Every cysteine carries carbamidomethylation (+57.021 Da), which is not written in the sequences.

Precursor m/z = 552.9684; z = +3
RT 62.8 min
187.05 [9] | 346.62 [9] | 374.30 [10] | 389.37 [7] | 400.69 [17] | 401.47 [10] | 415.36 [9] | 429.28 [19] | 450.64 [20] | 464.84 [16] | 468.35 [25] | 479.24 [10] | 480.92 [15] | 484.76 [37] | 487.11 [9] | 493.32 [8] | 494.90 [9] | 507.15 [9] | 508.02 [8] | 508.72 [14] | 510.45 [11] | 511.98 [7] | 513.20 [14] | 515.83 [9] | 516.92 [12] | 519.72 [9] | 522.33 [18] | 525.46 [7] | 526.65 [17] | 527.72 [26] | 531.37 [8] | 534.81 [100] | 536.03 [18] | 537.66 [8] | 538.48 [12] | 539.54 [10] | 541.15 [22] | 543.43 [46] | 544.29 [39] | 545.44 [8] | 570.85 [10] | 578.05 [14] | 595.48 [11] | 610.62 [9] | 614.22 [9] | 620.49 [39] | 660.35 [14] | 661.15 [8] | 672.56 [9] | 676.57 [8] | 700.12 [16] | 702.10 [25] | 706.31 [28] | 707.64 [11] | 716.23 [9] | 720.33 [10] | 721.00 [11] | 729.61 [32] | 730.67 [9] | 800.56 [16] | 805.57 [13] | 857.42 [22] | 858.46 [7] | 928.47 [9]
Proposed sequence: unknown

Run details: The protein sample was treated with trypsin for digestion. The experiment used LTQ Orbitrap Elite as its mass spectrometer. Fragment m/z values are accurate only to about 0.5.